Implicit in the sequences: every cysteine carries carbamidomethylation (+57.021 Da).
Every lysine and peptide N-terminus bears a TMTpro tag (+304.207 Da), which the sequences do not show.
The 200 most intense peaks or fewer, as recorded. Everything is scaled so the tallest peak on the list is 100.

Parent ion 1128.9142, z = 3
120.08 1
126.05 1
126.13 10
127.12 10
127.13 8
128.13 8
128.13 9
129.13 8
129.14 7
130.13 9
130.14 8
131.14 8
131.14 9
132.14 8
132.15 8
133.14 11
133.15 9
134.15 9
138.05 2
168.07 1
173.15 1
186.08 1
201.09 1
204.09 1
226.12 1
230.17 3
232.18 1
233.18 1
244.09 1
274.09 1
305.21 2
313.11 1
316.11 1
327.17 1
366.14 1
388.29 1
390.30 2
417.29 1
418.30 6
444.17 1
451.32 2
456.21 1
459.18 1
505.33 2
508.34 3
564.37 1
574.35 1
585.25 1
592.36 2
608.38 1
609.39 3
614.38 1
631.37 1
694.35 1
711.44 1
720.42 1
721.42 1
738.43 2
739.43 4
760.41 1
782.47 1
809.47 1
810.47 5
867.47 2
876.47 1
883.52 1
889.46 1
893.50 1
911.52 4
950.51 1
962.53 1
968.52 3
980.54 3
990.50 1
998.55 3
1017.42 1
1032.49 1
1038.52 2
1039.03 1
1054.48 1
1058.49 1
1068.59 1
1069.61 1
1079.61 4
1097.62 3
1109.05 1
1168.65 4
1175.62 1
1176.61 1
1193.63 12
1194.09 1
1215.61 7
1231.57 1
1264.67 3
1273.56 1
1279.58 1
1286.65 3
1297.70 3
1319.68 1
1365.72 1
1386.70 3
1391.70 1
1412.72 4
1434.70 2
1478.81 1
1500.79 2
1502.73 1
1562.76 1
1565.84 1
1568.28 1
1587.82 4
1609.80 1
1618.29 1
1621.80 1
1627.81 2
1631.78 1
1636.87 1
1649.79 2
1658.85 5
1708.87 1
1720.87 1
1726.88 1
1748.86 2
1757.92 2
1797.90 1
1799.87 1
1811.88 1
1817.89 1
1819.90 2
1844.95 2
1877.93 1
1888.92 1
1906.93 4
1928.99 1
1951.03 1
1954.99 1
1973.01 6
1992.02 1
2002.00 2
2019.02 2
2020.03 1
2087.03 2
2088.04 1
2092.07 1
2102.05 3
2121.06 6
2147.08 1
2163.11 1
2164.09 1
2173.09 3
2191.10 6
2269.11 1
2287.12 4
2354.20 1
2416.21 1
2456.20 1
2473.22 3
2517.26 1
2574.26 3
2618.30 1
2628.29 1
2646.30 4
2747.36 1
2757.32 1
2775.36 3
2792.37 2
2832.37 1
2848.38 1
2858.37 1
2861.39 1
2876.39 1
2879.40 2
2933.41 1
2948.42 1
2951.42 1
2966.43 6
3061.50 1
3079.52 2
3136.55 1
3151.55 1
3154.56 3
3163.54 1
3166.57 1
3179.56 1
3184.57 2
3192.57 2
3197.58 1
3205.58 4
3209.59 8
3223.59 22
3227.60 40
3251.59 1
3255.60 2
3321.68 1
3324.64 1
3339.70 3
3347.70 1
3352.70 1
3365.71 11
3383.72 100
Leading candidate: none found

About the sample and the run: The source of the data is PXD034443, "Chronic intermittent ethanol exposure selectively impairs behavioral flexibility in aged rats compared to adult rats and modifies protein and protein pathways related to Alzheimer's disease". Material from Rattus norvegicus was analysed. The sample: material: hippocampus; time: young adult (8 weeks old at start); tmt mix: ethanol gavage and water gavage rats; fraction: 24. Cleavage enzyme: trypsin. Instrument: Q Exactive HF.